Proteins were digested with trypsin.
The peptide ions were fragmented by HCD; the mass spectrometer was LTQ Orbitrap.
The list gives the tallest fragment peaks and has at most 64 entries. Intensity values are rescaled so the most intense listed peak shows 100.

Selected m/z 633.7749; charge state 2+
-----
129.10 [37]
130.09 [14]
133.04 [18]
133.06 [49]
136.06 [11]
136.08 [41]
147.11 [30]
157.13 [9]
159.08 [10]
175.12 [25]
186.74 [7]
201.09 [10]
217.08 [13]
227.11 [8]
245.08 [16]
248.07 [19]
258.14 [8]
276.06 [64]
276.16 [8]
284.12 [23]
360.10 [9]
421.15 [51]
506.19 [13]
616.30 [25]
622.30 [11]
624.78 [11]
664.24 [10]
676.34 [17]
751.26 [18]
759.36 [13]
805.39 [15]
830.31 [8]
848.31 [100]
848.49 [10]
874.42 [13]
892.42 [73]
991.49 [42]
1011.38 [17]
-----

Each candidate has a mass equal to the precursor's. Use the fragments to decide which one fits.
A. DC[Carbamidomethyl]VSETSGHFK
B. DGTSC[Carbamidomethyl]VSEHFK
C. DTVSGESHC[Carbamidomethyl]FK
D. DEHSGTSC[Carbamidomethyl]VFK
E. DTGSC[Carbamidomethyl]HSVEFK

A, sequence DC[Carbamidomethyl]VSETSGHFK.

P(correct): 0.99
Marked peaks: 147.11 y1; 676.34 y6; 805.39 y7; 892.42 y8; 991.49 y9; 276.06 b2; 129.10 y1-H2O; 130.09 y1-NH3; 248.07 a2; 624.78 p-H2O++; 133.04 C(cam) immonium